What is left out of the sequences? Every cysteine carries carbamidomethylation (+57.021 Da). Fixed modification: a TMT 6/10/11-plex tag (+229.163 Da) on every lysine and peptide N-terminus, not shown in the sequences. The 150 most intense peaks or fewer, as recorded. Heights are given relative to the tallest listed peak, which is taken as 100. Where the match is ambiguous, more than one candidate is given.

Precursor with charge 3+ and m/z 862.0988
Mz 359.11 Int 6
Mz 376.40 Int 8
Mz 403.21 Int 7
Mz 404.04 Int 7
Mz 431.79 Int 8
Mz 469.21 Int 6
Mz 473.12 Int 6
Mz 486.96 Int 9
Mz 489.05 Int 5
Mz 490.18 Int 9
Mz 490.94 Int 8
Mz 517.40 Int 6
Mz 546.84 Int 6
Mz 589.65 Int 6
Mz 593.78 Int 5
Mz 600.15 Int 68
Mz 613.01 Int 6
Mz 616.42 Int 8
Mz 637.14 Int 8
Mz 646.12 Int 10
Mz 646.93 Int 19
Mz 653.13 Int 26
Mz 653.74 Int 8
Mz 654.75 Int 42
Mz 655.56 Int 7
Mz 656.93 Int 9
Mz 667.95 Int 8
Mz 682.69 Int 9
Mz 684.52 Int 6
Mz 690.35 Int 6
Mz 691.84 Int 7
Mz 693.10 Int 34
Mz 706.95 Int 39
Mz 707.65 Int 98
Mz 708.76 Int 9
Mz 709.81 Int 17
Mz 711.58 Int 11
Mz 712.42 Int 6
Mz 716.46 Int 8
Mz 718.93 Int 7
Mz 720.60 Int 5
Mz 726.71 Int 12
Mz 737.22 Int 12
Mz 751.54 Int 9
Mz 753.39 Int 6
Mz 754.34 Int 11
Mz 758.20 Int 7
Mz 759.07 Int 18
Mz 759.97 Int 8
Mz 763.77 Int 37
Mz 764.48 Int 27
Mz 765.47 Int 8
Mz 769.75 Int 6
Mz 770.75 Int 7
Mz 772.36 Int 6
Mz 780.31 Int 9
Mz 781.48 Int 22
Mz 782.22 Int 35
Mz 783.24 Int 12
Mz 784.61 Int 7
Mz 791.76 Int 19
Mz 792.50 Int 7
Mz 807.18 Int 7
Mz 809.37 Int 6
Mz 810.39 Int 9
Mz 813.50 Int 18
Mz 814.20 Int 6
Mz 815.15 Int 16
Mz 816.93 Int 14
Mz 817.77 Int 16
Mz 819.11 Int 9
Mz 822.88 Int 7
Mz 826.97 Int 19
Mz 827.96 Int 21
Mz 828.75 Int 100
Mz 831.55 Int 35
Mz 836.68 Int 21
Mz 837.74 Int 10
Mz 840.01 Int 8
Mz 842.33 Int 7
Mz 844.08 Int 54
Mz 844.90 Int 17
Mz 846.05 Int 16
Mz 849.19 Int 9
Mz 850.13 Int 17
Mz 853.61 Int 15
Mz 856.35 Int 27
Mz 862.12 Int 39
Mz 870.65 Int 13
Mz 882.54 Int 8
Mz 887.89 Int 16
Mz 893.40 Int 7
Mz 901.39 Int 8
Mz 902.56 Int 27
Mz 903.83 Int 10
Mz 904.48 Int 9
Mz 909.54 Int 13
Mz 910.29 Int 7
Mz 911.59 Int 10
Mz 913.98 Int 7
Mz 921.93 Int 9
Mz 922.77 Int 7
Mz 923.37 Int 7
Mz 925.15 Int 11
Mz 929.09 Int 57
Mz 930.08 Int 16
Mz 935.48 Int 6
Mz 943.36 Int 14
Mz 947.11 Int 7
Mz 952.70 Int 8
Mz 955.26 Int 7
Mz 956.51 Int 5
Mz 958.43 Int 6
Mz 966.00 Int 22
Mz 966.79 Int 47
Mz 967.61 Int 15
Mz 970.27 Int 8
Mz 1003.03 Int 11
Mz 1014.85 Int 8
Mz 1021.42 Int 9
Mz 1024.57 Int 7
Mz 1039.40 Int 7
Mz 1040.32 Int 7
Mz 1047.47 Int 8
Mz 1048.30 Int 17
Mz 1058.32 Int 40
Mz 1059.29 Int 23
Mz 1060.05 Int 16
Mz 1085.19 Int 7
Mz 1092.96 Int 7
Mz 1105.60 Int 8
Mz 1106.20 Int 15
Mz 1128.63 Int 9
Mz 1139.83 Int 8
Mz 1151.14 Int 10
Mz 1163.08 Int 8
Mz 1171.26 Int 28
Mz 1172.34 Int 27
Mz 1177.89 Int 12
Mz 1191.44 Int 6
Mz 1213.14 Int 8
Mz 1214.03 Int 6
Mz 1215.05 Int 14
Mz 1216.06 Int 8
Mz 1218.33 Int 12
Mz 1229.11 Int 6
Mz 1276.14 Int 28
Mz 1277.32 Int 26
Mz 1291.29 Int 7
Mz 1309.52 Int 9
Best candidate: MEVGIEDCLHIEFEYNK
How sure: very strong
PTMs: only the fixed ones
Matched intensity: 27%
Bonds covered: 8 of 16
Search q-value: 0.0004
Neutral mass: 2583.275 Da
Order not shown by the fragments: M1-G4, E6-L9, Y15-K17
Peak identities: 653.13 -> y3; 782.22 -> y4; 929.09 -> y5; 1058.32 -> y6; 1171.26 -> y7; 654.75 -> y8++; 646.12 -> b4; 759.07 -> b5; 707.65 -> b10++; 763.77 -> b11++; 828.75 -> b12++; 966.79 -> b14++; 490.18 -> y2 or b2; 759.97 -> b5 isotope; 783.24 -> y4 isotope; 930.08 -> y5 isotope; 1059.29 -> y6 isotope

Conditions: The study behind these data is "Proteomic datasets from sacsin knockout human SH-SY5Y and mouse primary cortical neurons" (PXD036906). The sample was prepared from Mus musculus. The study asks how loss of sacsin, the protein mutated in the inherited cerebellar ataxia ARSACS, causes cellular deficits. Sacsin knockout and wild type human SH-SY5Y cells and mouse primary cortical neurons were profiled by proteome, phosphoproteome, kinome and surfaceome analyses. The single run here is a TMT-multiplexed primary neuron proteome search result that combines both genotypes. Protease: trypsin. Frag. method: CID. Fragment m/z values are accurate only to about 0.5.